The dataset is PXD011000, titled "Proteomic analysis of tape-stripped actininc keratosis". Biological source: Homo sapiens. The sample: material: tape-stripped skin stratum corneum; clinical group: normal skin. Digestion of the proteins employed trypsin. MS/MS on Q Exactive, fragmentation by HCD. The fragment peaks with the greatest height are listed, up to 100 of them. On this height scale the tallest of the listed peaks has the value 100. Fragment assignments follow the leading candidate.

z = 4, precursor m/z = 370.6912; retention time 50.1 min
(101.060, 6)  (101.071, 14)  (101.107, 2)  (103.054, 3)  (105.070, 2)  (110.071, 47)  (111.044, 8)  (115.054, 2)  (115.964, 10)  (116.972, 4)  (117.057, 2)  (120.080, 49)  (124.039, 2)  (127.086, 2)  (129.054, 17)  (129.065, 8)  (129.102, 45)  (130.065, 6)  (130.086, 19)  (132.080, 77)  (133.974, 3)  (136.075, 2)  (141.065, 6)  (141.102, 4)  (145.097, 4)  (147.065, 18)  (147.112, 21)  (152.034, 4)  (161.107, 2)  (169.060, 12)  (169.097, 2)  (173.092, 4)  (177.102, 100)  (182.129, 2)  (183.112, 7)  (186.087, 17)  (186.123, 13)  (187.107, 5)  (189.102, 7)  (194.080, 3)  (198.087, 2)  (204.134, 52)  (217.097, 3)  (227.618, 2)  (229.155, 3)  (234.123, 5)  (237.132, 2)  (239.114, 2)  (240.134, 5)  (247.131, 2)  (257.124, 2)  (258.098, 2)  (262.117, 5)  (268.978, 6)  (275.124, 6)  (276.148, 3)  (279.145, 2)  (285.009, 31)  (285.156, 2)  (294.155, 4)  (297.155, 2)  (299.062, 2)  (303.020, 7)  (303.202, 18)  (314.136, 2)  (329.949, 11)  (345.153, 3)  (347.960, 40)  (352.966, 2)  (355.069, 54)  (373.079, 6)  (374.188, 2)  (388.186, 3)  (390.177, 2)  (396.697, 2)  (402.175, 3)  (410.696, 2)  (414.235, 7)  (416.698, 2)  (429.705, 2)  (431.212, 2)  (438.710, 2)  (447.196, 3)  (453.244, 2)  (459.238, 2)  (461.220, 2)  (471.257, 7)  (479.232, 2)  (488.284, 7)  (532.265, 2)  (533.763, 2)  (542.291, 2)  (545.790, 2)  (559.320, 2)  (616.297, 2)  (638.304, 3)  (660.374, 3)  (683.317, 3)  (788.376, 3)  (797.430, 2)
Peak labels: 147.11 is y(1) | 204.13 is y(2) | 303.20 is y(3) | 488.28 is y(5) | 559.32 is y(6) | 660.37 is y(7) | 797.43 is y(8) | 545.79 is y(11)++ | 262.12 is b(2) | 390.18 is b(3) | 447.20 is b(4) | 683.32 is b(6) | 410.70 is b(7)++ | 461.22 is b(8)++ | 129.10 is y(1)-H2O | 130.09 is y(1)-NH3 | 186.12 is y(2)-H2O | 187.11 is y(2)-NH3 | 414.24 is y(4)-NH3 | 471.26 is y(5)-NH3 | 542.29 is y(6)-NH3 | 459.24 is y(9)-NH3++ | 177.10 is a(1) | 234.12 is a(2) | 129.07 is int. AG | 145.10 is int. TA-CO | 173.09 is int. TA | 186.09 is int. GQ | 237.13 is int. VH | 239.11 is int. HT | 247.13 is int. HH-CO | 257.12 is int. AGQ | 275.12 is int. HH | 285.16 is int. QGV | 294.16 is int. GVH | 431.21 is int. GVHH | 101.07 is imm Q | 101.11 is imm K | 110.07 is imm H | 120.08 is imm F
Peptide matches:
1. (+57.02)-FGQGVHHTAGQVGK | 70%
Measured neutral mass: 1478.736 Da